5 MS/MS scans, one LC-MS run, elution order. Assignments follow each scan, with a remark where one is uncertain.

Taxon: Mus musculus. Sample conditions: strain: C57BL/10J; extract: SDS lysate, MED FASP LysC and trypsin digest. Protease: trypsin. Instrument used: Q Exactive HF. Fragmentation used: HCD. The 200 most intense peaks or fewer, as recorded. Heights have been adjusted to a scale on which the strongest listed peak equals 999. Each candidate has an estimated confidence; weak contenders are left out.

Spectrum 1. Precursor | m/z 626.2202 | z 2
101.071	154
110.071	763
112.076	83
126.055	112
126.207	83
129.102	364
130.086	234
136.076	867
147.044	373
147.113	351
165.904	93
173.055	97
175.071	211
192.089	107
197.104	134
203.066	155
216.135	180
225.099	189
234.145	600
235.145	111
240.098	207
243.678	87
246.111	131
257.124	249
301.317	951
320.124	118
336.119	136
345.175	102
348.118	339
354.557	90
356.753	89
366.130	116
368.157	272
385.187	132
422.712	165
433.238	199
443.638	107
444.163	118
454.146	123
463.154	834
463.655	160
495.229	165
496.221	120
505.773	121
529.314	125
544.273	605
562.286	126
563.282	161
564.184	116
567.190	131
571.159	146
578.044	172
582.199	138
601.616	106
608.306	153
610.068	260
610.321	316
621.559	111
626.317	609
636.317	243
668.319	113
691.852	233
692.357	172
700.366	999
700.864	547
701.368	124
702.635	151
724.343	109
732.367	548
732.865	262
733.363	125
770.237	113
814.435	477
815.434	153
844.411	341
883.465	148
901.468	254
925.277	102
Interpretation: no reliable match

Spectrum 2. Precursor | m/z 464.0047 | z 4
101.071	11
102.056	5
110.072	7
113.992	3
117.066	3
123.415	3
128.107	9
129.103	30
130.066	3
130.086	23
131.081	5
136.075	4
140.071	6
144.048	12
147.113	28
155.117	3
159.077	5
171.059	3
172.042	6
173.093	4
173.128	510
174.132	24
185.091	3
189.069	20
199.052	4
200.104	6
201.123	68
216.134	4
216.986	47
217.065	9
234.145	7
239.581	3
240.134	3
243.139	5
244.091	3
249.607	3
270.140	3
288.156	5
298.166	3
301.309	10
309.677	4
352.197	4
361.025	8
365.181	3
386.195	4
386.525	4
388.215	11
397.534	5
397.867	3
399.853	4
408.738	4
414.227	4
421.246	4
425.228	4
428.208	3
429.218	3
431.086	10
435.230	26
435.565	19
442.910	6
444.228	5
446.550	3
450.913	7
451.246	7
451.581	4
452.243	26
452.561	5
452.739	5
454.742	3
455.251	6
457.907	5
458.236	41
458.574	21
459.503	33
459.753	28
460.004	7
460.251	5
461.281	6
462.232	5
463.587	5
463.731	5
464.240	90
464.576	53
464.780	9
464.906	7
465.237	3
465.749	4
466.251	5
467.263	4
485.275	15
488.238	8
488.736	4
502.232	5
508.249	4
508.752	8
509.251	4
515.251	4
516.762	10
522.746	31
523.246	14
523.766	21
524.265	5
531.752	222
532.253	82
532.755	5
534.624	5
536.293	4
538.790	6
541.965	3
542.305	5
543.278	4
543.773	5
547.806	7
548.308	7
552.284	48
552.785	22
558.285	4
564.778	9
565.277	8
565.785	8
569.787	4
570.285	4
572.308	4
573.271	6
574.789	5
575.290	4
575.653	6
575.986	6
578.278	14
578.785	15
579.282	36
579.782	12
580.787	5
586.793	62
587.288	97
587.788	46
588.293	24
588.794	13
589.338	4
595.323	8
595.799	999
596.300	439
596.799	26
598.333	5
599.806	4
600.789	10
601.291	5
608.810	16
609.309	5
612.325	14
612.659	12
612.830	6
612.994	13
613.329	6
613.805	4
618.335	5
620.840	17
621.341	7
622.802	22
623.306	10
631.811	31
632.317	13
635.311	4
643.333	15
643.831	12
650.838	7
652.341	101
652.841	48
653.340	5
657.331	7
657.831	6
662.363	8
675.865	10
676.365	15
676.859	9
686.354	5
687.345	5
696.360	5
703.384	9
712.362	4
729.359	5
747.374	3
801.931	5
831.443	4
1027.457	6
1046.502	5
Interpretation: QTAVRGLRTQEQPPGSK
Reliability: 80%
Ion assignments: 101.071 [a(1)+]; 102.056 [imm(E)]; 129.103 [y(1)-H2O+]; 130.086 [y(1)-NH3+]; 147.113 [y(1)+]; 216.134 [y(2)-H2O+]; 234.145 [y(2)+]; 243.139 [y(5)++]; 298.166 [b(6)-H2O++]; 388.215 [y(4)+]; 414.227 [b(11)+++]; 459.503 [parent-H2O++++]; 459.753 [parent-NH3++++]; 460.004 [parent-NH3++++ isotope]; 460.251 [parent-NH3++++ 2nd isotope]; 467.263 [y(5)-H2O+]; 485.275 [y(5)+]; 541.965 [y(15)+++]; 542.305 [y(15)+++ isotope]; 547.806 [b(10)-NH3++]; 548.308 [b(10)-NH3++ isotope]; 575.653 [y(16)+++]; 575.986 [y(16)+++ isotope]; 595.323 [b(6)-H2O+]; 612.325 [b(11)-NH3++]; 612.830 [b(11)-NH3++ isotope]; 613.329 [b(11)-NH3++ 2nd isotope]; 618.335 [parent+++]; 620.840 [b(11)++]; 621.341 [b(11)++ isotope]; 675.865 [b(12)-H2O++]; 676.365 [b(12)-NH3++]; 801.931 [b(15)-NH3++]

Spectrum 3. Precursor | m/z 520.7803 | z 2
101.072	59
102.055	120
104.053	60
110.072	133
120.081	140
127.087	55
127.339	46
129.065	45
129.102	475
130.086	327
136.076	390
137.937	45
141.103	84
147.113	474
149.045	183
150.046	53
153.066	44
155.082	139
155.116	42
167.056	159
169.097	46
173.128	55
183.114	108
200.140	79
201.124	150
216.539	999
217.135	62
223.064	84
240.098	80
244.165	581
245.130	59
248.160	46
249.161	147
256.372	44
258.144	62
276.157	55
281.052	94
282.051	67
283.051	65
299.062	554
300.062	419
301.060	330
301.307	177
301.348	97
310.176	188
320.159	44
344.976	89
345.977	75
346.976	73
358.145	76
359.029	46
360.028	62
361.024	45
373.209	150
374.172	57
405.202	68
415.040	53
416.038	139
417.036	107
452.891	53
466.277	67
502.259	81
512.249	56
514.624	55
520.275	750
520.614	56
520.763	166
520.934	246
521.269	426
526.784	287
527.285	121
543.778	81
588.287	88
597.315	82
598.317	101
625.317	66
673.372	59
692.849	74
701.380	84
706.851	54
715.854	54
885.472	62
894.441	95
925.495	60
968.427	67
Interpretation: unidentified

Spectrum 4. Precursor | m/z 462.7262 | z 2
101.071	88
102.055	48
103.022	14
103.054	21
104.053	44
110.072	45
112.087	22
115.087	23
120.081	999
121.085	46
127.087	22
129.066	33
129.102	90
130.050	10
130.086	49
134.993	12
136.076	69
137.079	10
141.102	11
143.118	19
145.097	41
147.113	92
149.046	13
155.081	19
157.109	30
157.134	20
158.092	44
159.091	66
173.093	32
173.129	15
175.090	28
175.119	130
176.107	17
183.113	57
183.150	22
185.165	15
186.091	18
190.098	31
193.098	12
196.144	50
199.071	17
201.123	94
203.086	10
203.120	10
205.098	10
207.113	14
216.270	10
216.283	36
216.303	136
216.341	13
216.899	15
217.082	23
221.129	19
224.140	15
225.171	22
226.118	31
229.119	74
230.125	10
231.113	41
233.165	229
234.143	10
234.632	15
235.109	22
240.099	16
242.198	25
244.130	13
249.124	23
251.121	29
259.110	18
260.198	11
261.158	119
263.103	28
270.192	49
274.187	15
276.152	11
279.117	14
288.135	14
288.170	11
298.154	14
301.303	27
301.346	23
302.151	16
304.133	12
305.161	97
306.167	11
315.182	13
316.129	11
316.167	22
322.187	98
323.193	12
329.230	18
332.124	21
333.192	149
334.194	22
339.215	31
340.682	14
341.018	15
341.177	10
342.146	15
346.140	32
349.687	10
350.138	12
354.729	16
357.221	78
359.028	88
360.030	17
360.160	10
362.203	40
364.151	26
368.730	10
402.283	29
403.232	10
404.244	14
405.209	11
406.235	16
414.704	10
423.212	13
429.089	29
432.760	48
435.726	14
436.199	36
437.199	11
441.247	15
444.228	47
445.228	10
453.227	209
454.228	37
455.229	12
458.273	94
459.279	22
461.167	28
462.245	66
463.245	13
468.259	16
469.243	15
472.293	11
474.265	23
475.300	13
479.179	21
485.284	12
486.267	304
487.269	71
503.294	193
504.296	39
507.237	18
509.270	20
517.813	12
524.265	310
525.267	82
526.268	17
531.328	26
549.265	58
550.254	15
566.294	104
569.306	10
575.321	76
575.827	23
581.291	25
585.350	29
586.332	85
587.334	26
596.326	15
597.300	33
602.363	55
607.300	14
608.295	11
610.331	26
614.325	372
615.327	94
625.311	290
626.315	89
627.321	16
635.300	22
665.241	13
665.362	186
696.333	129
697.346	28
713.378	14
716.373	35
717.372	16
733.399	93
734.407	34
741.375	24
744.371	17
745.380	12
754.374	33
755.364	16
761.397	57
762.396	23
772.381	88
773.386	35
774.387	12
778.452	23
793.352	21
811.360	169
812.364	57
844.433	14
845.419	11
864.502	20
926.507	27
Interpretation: IDFSEWK
Reliability: 80%
Ion assignments: 102.055 [imm(E)]; 120.081 [imm(F)]; 121.085 [imm(F) isotope]; 129.102 [y(1)-H2O+]; 130.086 [y(1)-NH3+]; 147.113 [y(1)+]; 159.091 [imm(W)]; 201.123 [a(2)+]; 229.119 [b(2)+]; 230.125 [b(2)+ isotope]; 315.182 [y(2)-H2O+]; 316.167 [y(2)-NH3+]; 333.192 [y(2)+]; 334.194 [y(2)+ isotope]; 346.140 [internal FSE-H2O]; 364.151 [internal FSE]; 444.228 [y(3)-H2O+]; 445.228 [y(3)-H2O+ isotope]; 479.179 [internal DFSE]; 549.265 [y(4)+]; 696.333 [y(5)+]; 793.352 [y(6)-H2O+]; 811.360 [y(6)+]; 812.364 [y(6)+ isotope]
Likely interfering peptide: RISEQFTAMFR (3+, m/z 462.57): 175.119 [y(1)+]; 270.192 [b(2)+]; 322.187 [y(2)+]; 357.221 [b(3)+]; 453.227 [y(3)+]; 486.267 [b(4)+]; 524.265 [y(4)+]; 614.325 [b(5)+]; 625.311 [y(5)+]; 761.397 [b(6)+]; 772.381 [y(6)+]

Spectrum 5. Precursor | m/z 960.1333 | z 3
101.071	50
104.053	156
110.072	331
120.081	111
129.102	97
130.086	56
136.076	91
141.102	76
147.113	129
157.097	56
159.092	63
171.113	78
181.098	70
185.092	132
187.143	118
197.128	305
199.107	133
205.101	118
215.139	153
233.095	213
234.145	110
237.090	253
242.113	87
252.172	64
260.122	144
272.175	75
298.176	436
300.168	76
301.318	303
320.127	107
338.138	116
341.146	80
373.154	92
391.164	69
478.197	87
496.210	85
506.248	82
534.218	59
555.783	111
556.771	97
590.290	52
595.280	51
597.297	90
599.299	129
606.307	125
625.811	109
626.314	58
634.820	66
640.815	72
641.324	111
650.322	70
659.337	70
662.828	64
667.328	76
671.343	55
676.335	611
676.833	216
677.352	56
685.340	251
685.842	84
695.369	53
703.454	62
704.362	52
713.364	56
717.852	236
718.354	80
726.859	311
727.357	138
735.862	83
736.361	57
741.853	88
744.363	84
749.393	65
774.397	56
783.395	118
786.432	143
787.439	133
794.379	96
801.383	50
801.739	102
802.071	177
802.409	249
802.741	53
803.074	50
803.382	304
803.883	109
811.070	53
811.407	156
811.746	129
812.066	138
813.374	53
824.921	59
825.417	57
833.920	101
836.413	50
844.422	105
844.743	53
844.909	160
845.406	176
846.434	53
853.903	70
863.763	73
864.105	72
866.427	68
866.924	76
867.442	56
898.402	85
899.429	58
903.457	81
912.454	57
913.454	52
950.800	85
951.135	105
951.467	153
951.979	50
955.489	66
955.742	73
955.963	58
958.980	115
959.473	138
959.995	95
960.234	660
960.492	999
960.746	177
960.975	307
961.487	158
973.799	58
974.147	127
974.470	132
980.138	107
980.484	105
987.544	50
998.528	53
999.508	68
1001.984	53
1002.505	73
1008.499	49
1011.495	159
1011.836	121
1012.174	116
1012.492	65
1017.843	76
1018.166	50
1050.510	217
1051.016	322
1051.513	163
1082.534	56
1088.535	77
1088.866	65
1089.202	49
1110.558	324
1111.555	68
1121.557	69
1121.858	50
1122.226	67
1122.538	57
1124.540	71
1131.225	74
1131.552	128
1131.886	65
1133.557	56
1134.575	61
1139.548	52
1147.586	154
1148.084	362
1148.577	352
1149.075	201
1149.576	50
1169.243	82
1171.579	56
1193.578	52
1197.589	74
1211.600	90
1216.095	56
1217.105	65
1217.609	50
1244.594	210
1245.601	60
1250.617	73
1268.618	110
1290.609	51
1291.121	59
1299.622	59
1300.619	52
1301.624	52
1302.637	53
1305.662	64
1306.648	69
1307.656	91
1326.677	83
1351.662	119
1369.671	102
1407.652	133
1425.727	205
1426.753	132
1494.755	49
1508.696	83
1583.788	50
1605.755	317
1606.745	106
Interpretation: unidentified